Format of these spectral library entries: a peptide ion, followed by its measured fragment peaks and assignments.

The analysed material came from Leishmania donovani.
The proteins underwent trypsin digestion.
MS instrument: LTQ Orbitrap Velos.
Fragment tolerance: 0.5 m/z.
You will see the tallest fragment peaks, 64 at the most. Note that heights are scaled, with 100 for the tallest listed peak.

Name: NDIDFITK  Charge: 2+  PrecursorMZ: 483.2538
  143.0 [4]
  147.1 [5] y1
  158.0 [4]
  171.0 [6]
  173.0 [6]
  183.1 [4]
  184.0 [13]
  185.0 [7]
  186.0 [6]
  201.1 [5]
  202.0 [15] a2
  211.1 [4]
  212.0 [9] b2-H2O
  213.0 [7]
  228.1 [4]
  229.1 [4]
  230.0 [48] b2
  248.1 [11] y2
  258.1 [9]
  298.1 [13]
  309.1 [8]
  315.1 [4] a3
  325.2 [5]
  326.1 [4]
  343.1 [46] b3
  358.8 [6]
  361.2 [7] y3
  373.2 [8]
  375.2 [5]
  410.2 [5]
  422.4 [4]
  442.2 [5]
  451.3 [8]
  458.3 [4] b4
  495.2 [4]
  504.3 [4]
  508.3 [15] y4
  552.2 [26]
  561.2 [5]
  574.8 [4]
  587.2 [6] b5-H2O
  593.2 [6]
  601.4 [4]
  605.3 [5]
  617.4 [7]
  619.4 [5]
  623.3 [100] y5
  631.6 [11]
  635.4 [4]
  638.3 [6]
  656.7 [4]
  694.4 [5]
  701.3 [7] b6-NH3
  706.4 [14]
  716.2 [6]
  718.3 [8] b6
  730.4 [5]
  732.2 [5]
  736.3 [93] y6
  749.5 [4]
  764.4 [16]
  781.3 [6]
  850.5 [10]
  861.4 [7]
P(correct): 0.99

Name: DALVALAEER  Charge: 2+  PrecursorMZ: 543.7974
  175.2 [4] y1
  183.1 [3]
  187.1 [9] b2
  201.1 [3]
  255.0 [8]
  296.2 [4]
  300.1 [47] b3
  304.2 [9] y2
  311.2 [9]
  339.2 [4]
  340.2 [3]
  349.2 [7]
  353.2 [4]
  371.3 [12] a4
  381.2 [5] b4-H2O
  392.2 [6]
  399.2 [40] b4
  412.3 [5]
  415.2 [4] y3-H2O
  418.3 [7]
  420.2 [4]
  433.2 [31] y3
  442.3 [5]
  448.3 [12]
  452.2 [4] b5-H2O
  468.4 [6]
  470.3 [24] b5
  473.4 [4]
  486.3 [4]
  493.5 [5]
  504.2 [47] y4
  519.4 [4]
  520.3 [6]
  547.4 [6]
  563.3 [3]
  566.3 [5]
  583.3 [32] b6
  601.0 [7]
  614.5 [6]
  617.3 [30] y5
  636.5 [4]
  638.5 [7]
  644.8 [5]
  654.4 [22] b7
  658.3 [3]
  666.4 [7]
  667.4 [27]
  670.3 [4] y6-H2O
  676.4 [3]
  684.6 [3]
  688.4 [100] y6
  689.4 [7] y6 iso1
  694.5 [5]
  714.0 [4]
  728.5 [5]
  737.4 [5]
  742.5 [4]
  765.5 [4] b8-H2O
  783.4 [6] b8
  787.4 [46] y7
  824.4 [4]
  828.6 [3]
  900.6 [9] y8
  912.5 [5] b9
P(correct): 0.99

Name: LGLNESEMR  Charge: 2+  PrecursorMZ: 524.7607
  169.1 [5]
  171.1 [10] b2
  174.1 [5]
  175.0 [14] y1
  211.1 [7]
  217.0 [5]
  218.1 [7]
  226.1 [6]
  228.1 [14]
  239.2 [8]
  240.1 [8]
  244.1 [9]
  245.1 [14]
  246.2 [9]
  247.2 [6]
  269.1 [5]
  276.2 [5]
  284.1 [23] b3
  288.1 [4] y2-H2O
  289.1 [9] y2-NH3
  306.1 [83] y2
  308.2 [4]
  313.2 [7]
  331.1 [4]
  353.3 [16]
  357.2 [7]
  358.3 [19]
  381.1 [17] b4-NH3
  398.3 [22] b4
  411.0 [5]
  422.2 [4]
  429.0 [6]
  431.4 [5]
  435.2 [23] y3
  439.8 [9] y7(2+)
  465.3 [5]
  473.3 [7]
  482.3 [21]
  492.3 [5]
  497.3 [4]
  499.3 [4] a5
  522.3 [5] y4
  534.3 [4]
  579.3 [7]
  597.4 [8] b6-NH3
  633.3 [14] y5-H2O
  651.3 [68] y5
  689.4 [17]
  690.3 [45]
  708.3 [8]
  725.3 [14] b7-H2O
  743.3 [6] b7
  747.3 [4] y6-H2O
  748.4 [8] y6-NH3
  762.3 [5]
  765.3 [100] y6
  772.6 [7]
  802.5 [4]
  803.5 [11]
  846.5 [5]
  848.2 [4]
  878.5 [20] y7
  918.4 [6] y8-NH3
  935.4 [40] y8
P(correct): 0.99

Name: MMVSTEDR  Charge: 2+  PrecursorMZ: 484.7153
  145.0 [11]
  147.0 [12]
  173.1 [31]
  175.0 [22] y1
  182.1 [12]
  187.0 [18]
  200.1 [10]
  201.1 [18]
  226.1 [9]
  228.0 [9]
  232.0 [8]
  235.0 [21] a2
  239.2 [40]
  256.2 [18]
  259.1 [12]
  260.1 [8]
  262.2 [11]
  263.0 [31] b2
  286.1 [8]
  290.1 [12] y2
  304.2 [10] y5(2+)
  336.2 [8]
  339.2 [14]
  350.2 [7]
  351.1 [10]
  355.9 [9]
  357.1 [17]
  358.4 [7]
  362.1 [20] b3
  368.2 [13]
  375.1 [13]
  385.2 [8]
  391.2 [19]
  408.2 [11]
  412.2 [38]
  419.3 [8]
  421.4 [14]
  424.2 [7]
  425.3 [12]
  430.1 [10]
  433.3 [9]
  440.3 [14]
  449.2 [12] b4
  450.2 [16]
  456.2 [100]
  504.2 [12]
  520.3 [14] y4
  526.3 [15]
  532.3 [7] b5-H2O
  538.2 [42]
  540.3 [8]
  554.5 [7]
  592.3 [36]
  607.3 [49] y5
  616.5 [7]
  625.5 [26]
  663.3 [33]
  675.4 [8]
  703.3 [9]
  706.2 [54] y6
  739.4 [30]
  776.4 [8] b7-H2O
  794.3 [45] b7
  797.3 [9]
P(correct): 0.99